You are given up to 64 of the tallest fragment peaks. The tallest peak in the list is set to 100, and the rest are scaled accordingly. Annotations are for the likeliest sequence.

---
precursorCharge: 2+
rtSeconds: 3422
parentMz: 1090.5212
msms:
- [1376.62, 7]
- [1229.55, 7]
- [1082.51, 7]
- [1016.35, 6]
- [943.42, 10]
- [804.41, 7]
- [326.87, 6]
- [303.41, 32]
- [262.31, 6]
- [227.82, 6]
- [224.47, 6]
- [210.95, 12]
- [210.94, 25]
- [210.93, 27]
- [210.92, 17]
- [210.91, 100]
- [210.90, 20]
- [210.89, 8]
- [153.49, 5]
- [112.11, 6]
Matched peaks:
m/z 943.42: y9+
m/z 1229.55: y12+
m/z 1376.62: y13+
m/z 804.41: b8+
Best candidate: TKTSSGIEFNTAGHSNQESGK [toss-up, 60%]
Precursor neutral mass: 2179.028 Da

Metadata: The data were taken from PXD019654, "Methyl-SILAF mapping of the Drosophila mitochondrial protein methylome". The specimen is from Drosophila melanogaster. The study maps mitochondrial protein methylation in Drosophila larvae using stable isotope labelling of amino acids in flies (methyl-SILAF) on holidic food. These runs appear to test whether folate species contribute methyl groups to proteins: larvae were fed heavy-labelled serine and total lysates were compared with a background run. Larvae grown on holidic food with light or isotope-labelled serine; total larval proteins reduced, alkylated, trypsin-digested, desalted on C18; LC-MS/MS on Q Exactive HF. The peptides come from proteins digested with trypsin. Fragmentation was carried out by HCD.